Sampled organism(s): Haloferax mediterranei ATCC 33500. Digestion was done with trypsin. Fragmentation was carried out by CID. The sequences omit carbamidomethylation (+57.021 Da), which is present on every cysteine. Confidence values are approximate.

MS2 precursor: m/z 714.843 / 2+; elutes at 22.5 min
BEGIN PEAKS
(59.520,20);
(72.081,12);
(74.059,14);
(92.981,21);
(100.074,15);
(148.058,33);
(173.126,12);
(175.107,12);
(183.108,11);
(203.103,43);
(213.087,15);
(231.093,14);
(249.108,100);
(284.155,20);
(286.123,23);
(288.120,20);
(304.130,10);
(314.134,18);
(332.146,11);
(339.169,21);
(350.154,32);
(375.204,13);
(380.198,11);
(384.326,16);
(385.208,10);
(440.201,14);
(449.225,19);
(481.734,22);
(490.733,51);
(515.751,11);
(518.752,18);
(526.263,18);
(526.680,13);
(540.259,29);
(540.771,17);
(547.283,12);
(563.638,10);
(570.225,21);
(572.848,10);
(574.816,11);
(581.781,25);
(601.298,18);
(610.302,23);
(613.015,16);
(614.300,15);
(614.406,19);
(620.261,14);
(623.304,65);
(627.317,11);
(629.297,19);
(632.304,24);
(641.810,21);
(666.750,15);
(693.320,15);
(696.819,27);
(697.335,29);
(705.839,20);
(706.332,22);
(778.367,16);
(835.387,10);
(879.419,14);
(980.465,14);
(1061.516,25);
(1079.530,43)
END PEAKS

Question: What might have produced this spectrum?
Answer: ATMVHTHTTVTTE 0.99

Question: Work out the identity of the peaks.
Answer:
* 148.058 = y1
* 249.108 = y2
* 350.154 = y3
* 449.225 = y4
* 304.130 = b3
* 540.259 = b5
* 778.367 = b7
* 879.419 = b8
* 980.465 = b9
* 490.733 = b9++
* 1079.530 = b10
* 231.093 = y2-H2O
* 332.146 = y3-H2O
* 286.123 = b3-H2O
* 623.304 = b6-H2O
* 481.734 = b9-H2O++
* 1061.516 = b10-H2O
* 581.781 = b11-H2O++
* 632.304 = b12-H2O++
* 705.839 = prec-H2O++
* 706.332 = prec-NH3++
* 175.107 = internal TT-CO
* 203.103 = internal TT
* 72.081 = immonium V
* 74.059 = immonium T

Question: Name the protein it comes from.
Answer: DUF4399 domain-containing protein (HFX_1494, I3R4P2), residues 279 to 291.

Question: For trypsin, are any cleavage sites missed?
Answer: Count: 0.

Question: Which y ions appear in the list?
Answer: y1, y2, y3 and y4.

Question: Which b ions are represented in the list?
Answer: b3, b5, b7, b8, b9 and b10.